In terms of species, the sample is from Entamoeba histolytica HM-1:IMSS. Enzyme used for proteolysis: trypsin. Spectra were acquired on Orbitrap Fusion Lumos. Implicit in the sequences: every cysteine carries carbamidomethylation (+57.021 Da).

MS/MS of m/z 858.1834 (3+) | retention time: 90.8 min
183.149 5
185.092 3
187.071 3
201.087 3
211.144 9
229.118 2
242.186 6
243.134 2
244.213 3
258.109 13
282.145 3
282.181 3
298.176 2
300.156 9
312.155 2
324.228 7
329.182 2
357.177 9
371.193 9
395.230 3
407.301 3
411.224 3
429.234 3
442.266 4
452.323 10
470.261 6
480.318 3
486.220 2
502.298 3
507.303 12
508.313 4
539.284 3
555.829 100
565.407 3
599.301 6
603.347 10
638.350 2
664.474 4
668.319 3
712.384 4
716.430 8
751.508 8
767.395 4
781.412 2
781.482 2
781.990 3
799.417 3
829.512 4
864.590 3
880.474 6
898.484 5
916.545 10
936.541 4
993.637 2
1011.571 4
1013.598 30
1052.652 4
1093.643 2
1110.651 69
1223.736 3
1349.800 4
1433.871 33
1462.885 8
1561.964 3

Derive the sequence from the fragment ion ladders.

The uncharged mass of the precursor at m/z 858.1834 (3+) is 2571.528 Da.

y fragments, read from the C-terminus, starting with one water and one proton (19.018):
y? 502.298: +483.280 = an unread stretch
y? 603.347: +101.049 = T
y? 716.430: +113.083 = L/I
y? 829.512: +113.082 = L/I
y? 916.545: +87.033 = S
y? 1013.598: +97.053 = P
y? 1110.651: +97.053 = P
y? 1223.736: +113.085 = L/I
y? 1433.871: +210.135 = a mass that would fit L/I + P
y? 1561.964: +128.093 = K
MH+ - last y ion: 1010.57 = an unread stretch

b-ion series, N-terminus onward, starting at 1.007 (a proton):
b? 300.156: +299.149 = a mass that would fit L/I + W
b? 371.193: +71.037 = A
b? 470.261: +99.068 = V
b? 599.301: +129.040 = E
b? 712.384: +113.083 = L/I
b? 799.417: +87.033 = S
b? 898.484: +99.067 = V
b? 1011.571: +113.087 = L/I
b? 1349.800: +338.229 = an unread stretch
b? 1462.885: +113.085 = L/I

These singly charged ions give only part of the sequence: (299.149 Da)AVELSVLK(210.135 Da)LPPSLLT(483.280 Da). L stands for leucine or isoleucine, which have the same mass.

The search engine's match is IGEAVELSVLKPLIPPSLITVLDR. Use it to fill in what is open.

299.149 Da is IGE, whose residues add up to 299.148.
210.135 Da is PL, whose residues add up to 210.137.
483.280 Da is VLDR, whose residues add up to 483.281.
Calculated mass 2571.525 Da; observed 2571.528 Da.

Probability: 99%
Identified fragments:
183.15: PL-CO internal
185.09: PS internal
187.07: GE internal
201.09: EA internal
211.14: PL internal
229.12: VE internal
242.19: LK internal
243.13: EL internal
258.11: GEA internal
282.15: b3-H2O
298.18: PSL internal
300.16: b3
324.23: PLI internal
357.18: GEAV internal
371.19: b4
395.23: IPPS internal
429.23: VELS internal
442.27: a5
452.32: LKPL internal
470.26: b5
502.30: y4
507.30: y9++
508.31: PPSLI internal
555.83: y10++
599.30: b6
603.35: y5
712.38: b7
716.43: y6
781.41: b8-H2O
781.48: y14++
781.99: y14++ isotope
799.42: b8
829.51: y7
880.47: b9-H2O
898.48: b9
916.55: y8
1011.57: b10
1013.60: y9
1110.65: y10
1223.74: y11
1349.80: b13
1433.87: y13
1462.89: b14
1561.96: y14